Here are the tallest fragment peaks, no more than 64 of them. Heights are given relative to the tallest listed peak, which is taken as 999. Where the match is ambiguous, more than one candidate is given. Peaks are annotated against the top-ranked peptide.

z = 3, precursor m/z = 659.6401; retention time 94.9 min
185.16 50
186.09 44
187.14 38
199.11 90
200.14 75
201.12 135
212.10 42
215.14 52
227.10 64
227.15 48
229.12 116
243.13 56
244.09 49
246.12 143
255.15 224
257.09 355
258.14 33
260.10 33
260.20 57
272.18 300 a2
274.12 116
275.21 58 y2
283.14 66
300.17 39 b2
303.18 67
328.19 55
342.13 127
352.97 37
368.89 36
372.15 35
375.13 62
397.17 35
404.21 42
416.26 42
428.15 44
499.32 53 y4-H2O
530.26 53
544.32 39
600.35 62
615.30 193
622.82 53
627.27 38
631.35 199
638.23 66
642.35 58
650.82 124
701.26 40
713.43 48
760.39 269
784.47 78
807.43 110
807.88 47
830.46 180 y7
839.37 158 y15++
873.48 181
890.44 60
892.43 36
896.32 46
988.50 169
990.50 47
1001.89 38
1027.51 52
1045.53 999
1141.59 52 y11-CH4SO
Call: WLPEDMGGNM[Oxidation]PESEIKK (long shot); alternatively WLPEDM[Oxidation]GGNMPESEIKK (long shot)
Same sequence; the site is what is uncertain.

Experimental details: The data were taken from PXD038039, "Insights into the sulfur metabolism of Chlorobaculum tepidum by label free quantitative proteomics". The analysed material came from Chlorobaculum tepidum TLS. Sample conditions: material: whole cell lysate; time: 40 hours post incubation. The enzyme used for digestion was trypsin. Note that fragmentation was by HCD.